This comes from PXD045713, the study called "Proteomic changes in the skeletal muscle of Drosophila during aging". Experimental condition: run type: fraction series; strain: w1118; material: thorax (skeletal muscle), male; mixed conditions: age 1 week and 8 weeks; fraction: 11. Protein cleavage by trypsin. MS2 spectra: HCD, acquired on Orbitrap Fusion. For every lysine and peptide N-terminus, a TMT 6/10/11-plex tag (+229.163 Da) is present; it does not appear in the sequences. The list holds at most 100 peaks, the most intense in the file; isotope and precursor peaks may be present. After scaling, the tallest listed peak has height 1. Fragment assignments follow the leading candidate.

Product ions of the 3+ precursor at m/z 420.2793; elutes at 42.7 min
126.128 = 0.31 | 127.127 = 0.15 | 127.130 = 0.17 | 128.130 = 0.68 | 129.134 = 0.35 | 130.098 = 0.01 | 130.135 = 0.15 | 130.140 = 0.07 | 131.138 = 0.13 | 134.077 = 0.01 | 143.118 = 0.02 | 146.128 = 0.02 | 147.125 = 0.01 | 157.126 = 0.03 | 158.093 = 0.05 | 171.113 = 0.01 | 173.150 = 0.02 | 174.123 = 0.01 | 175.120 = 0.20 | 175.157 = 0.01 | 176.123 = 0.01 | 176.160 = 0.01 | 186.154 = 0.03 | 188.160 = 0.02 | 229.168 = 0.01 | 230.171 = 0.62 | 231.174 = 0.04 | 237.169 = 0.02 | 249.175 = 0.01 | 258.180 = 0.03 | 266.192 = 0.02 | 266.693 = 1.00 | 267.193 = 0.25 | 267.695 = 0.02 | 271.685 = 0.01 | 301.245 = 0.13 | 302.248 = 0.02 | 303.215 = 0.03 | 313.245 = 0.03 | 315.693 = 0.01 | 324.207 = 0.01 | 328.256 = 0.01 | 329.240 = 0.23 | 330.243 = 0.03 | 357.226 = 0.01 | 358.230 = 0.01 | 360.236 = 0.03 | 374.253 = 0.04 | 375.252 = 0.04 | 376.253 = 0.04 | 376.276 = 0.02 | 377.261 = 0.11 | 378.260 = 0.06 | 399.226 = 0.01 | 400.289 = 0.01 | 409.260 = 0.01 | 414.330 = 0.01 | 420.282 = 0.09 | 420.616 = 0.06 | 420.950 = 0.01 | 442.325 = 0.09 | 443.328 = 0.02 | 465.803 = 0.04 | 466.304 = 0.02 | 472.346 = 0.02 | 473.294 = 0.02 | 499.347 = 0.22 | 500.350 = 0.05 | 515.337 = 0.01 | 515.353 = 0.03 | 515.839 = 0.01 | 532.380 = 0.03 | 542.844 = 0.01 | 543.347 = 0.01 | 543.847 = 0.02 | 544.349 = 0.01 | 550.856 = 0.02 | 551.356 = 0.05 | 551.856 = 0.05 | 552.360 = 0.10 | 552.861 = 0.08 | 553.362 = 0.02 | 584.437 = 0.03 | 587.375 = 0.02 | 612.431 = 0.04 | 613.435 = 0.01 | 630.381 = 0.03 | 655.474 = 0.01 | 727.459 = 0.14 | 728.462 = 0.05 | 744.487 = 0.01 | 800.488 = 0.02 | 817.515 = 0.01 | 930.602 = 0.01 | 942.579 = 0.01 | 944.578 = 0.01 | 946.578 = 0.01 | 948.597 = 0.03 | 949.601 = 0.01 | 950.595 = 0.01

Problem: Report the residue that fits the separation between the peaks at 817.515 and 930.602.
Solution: They sit 113.087 apart, and that matches leucine or isoleucine (L/I) (residue mass 113.084).

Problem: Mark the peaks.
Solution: 175.120 y1 | 532.380 y2 | 266.693 y2(2+) | 324.207 y3(2+) | 817.515 y5 | 409.260 y5(2+) | 930.602 y6 | 465.803 y6(2+) | 329.240 b1 | 442.325 b2 | 499.347 b3 | 612.431 b4 | 727.459 b5 | 158.093 y1-NH3 | 515.353 y2-NH3 | 258.180 y2-NH3(2+) | 630.381 y3-NH3 | 315.693 y3-NH3(2+) | 800.488 y5-NH3 | 301.245 a1 | 414.330 a2 | 584.437 a4 | 420.282 p(3+) | 143.118 LG-CO internal | 171.113 LG internal | 399.226 LGLD internal | 473.294 DK internal | 230.171 intact tag | 126.128 reporter | 127.127 reporter | 127.130 reporter | 128.130 reporter | 129.134 reporter | 130.135 reporter | 130.140 reporter | 131.138 reporter | 176.123 y1+i | 231.174 intact tag+i | 267.193 y2(2+)+i | 267.695 y2(2+)+2i | 302.248 a1+i | 330.243 b1+i | 420.616 p(3+)+i | 420.950 p(3+)+2i | 443.328 b2+i | 466.304 y6(2+)+i | 500.350 b3+i | 613.435 b4+i | 728.462 b5+i

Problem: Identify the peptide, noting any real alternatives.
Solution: VLGLDKR, 99%

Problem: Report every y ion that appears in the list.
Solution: y1, y2, y3, y5 and y6.

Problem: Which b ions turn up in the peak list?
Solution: b1, b2, b3, b4 and b5.